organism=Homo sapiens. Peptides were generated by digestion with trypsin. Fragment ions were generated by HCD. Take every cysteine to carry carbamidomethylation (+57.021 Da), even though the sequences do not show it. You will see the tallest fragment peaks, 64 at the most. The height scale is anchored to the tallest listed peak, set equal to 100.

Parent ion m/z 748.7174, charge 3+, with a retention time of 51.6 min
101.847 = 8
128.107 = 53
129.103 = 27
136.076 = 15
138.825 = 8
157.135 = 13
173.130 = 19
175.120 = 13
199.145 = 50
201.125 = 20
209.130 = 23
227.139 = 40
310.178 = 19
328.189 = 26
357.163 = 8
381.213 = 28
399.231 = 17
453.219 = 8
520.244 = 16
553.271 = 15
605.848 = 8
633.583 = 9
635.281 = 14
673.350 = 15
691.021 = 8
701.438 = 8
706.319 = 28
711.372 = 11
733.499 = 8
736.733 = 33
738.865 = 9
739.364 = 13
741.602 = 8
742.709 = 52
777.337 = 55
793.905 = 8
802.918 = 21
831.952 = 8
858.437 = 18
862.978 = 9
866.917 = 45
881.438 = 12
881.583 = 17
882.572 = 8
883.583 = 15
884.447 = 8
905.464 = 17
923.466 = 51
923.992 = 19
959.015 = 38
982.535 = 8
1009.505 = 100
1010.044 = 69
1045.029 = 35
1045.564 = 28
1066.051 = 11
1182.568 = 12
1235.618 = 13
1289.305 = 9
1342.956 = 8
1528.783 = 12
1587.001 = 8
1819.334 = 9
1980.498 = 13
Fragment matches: y1 (175.120); y4 (520.244); y7 (777.337); y8^2 (453.219); y15^2 (866.917); y16^2 (923.466); y18^2 (1009.505); y19^2 (1045.029); b2 (227.139); b3 (328.189); b4 (399.231); b11^2 (605.848); b2-18 (209.130); b3-18 (310.178); b4-18 (381.213); a1 (128.107); a2 (199.145); p-18^3 (742.709)
Sequence: (ac)-LATALQKLEEAEKAADESER
P(correct): 99%
Precursor mass error: +1.0 ppm; Share of listed intensity explained: 48%; Bond coverage: 10 of 19; Precursor neutral mass: 2243.130 Da